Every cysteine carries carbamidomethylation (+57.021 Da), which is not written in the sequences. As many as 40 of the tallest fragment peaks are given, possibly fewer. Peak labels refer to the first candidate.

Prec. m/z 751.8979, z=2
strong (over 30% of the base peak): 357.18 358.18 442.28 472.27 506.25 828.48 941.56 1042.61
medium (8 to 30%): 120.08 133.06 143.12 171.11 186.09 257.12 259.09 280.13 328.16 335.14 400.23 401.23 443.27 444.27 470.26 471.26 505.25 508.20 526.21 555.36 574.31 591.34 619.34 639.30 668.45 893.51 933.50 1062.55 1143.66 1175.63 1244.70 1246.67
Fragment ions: 933.50 y8+; 1062.55 y9+; 1175.63 y10+; 1246.67 y11+; 186.09 b2+; 257.12 b3+; 328.16 b4+
Peptide matches:
1) NAAAIETGDWITLK 0.90
Mods: none
Calculated monoisotopic mass: 1501.7777 Da
Precursor mass error: +2.4 ppm
Explained intensity: 16%
Bond coverage: 5 of 13
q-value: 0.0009
Residues whose order the peaks leave open: N1-A2, T7-K14
Likely interfering peptide: EETTTLCLIPAVR (2+), giving 259.09 b2+; 442.28 y4+; 555.36 y5+; 668.45 y6+; 828.48 y7+; 941.56 y8+; 1042.61 y9+; 1143.66 y10+; 1244.70 y11+

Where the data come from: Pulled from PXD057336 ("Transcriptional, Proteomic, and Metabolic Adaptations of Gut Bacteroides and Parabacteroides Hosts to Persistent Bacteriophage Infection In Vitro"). For digestion, trypsin was used. Acquisition: HCD on Orbitrap Exploris 480.